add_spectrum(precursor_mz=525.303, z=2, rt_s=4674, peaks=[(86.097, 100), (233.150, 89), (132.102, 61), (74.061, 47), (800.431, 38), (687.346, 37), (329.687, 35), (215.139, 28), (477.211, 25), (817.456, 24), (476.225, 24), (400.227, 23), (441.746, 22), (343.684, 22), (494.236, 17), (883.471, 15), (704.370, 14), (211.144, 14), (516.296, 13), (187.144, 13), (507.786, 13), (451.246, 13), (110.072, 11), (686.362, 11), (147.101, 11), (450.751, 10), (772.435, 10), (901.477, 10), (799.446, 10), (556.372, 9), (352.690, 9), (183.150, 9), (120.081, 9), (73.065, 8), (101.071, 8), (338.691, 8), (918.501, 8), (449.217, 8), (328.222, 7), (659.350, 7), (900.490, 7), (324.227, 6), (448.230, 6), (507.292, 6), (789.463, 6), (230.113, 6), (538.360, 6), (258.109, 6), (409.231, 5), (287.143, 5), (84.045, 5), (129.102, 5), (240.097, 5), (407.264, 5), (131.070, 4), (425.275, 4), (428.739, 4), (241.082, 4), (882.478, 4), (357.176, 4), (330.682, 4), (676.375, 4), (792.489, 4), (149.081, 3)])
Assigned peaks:
y1 +L 132.102
y2 +T 233.150
y5 +PLL 556.372
y7 +VH 792.489
b2 +QE 258.109
b3 +V 357.176
b4 +H 494.236
b6 +PL 704.370
b6^2 352.690
b7 +L 817.456
b7^2 409.231
b8 +T 918.501
y2-H2O 215.139
y3-H2O 328.222
y5-H2O 538.360
b2-H2O 240.097
b2-NH3 241.082
b4-H2O 476.225
b4-NH3 477.211
b5-H2O^2 287.143
b6-H2O 686.362
b6-NH3 687.346
b6-H2O^2 343.684
b7-H2O 799.446
b7-NH3 800.431
b7-H2O^2 400.227
b8-H2O 900.490
b8-NH3 901.477
b8-H2O^2 450.751
b8-NH3^2 451.246
a1 101.071
a2 230.113
a6 676.375
a7 789.463
precursor-H2O^2 516.296
int(PL-CO) 183.150
int(PL) 211.144
int(PLL) 324.227
int(PLLT) 425.275
Imm-T 74.061
Imm-E-H2O 84.045
Imm-L/I 86.097
Imm-H 110.072
Assignment: QEVHPLLTL - 99%
Calculated monoisotopic mass: 1048.5917 Da; Matched intensity: 79%; Cleavages seen: 6 of 8; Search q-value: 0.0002; Protein: MAU2 chromatid cohesion factor homolog (MAU2, Q9Y6X3); Location: 202-210; Measured neutral mass: 1048.591 Da; Order taken from the database: Q1-E2, P5-L6

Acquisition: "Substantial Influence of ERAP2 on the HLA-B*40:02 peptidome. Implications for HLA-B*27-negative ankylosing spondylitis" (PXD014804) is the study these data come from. Species sampled: Homo sapiens. The sample: strain: HMy2.C1R transfected with HLA-B*40:02; material: B lymphoblastoid cells; extract: HLA class I-bound peptides (W6/32 immunoaffinity, acid elution). No protease digestion was performed before the peptides were measured. Recorded with HCD fragmentation (instrument: Q Exactive).